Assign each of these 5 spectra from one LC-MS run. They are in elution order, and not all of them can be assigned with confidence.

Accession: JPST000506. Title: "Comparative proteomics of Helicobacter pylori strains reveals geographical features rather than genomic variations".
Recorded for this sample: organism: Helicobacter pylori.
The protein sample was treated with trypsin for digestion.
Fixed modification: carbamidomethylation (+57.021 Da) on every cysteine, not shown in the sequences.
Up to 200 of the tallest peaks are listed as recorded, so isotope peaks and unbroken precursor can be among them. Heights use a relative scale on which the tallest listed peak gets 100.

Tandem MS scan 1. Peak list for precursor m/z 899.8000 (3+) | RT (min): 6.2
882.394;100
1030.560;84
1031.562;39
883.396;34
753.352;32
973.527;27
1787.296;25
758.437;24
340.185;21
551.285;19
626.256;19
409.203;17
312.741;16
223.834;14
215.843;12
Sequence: HALSQTDEPIESVFIGGGTPNTLSVK
Reliability: 60%
Assignments:
ion	m/z
y(7)	758.437
y(10)	973.527
y(11)	1030.560
b(7)	753.352
b(8)	882.394
internal EPI	340.185
b(8) M+1	883.396
y(11) M+1	1031.562

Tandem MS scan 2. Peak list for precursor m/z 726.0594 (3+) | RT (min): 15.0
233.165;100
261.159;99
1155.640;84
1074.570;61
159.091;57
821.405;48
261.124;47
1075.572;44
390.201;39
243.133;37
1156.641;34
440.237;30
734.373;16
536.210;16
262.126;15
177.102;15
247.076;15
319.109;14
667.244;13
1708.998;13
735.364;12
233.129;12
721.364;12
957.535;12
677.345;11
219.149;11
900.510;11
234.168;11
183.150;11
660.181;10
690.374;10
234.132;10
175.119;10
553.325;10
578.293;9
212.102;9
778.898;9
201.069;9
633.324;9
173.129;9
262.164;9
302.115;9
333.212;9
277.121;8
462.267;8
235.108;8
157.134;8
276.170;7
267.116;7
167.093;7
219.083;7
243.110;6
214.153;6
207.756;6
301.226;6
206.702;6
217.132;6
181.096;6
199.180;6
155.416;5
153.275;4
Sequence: IFLEFVSANPTGPLHIGHAR
Reliability: 90%
Assignments:
ion	m/z
y(1)	175.119
y(4)	440.237
y(5)	553.325
y(6)	690.374
y(8)	900.510
y(9)	957.535
y(11)	1155.640
b(2)	261.159
a(2)	233.165
internal FLE	390.201
a(2) M+1	234.168
b(2) M+1	262.164
y(11) M+1	1156.641

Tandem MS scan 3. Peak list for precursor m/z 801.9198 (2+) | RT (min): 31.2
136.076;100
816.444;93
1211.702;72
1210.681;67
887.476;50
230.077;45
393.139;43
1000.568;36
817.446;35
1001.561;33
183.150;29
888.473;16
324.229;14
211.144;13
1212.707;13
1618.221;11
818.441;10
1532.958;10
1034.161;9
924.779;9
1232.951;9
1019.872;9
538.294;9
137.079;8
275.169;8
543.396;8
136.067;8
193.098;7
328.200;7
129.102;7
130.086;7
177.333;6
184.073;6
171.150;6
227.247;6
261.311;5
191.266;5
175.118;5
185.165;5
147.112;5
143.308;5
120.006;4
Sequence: NDYPILAPMSVVAGR
Reliability: 90%
Assignments:
ion	m/z
y(1)	175.118
y(8)	816.444
y(9)	887.476
y(10)	1000.568
y(12)	1210.681
b(2)	230.077
b(3)	393.139
internal PI-28	183.150
internal PI	211.144
internal PIL	324.229
imm. Y	136.076
imm. Y M+1	137.079
y(8) M+1	817.446
y(9) M+1	888.473

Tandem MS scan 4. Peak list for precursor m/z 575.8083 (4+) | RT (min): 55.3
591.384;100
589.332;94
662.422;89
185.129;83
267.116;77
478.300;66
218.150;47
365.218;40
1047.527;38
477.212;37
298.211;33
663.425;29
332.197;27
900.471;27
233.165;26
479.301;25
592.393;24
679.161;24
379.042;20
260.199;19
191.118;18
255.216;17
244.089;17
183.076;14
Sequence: IAMLSSHHIYAGDELAILFAK
Reliability: 90%
Assignments:
ion	m/z
y(2)	218.150
y(3)	365.218
y(4)	478.300
y(5)	591.384
y(6)	662.422
b(2)	185.129
internal LAI	298.211
internal LFA	332.197
y(4) M+1	479.301
y(6) M+1	663.425

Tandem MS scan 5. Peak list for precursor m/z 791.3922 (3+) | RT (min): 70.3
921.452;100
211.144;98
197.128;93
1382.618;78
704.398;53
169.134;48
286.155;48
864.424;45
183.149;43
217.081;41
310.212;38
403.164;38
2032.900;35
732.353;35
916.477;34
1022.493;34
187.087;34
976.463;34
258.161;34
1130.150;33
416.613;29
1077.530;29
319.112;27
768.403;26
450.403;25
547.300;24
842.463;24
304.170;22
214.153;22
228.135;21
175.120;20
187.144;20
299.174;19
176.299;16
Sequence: LPVIWLHMAECTGCSESLLR
Reliability: 90%
Assignments:
ion	m/z
y(1)	175.120
y(6)	704.398
y(7)	864.424
y(8)	921.452
y(9)	1022.493
y(12)	1382.618
b(2)	211.144
b(3)	310.212
a(2)	183.149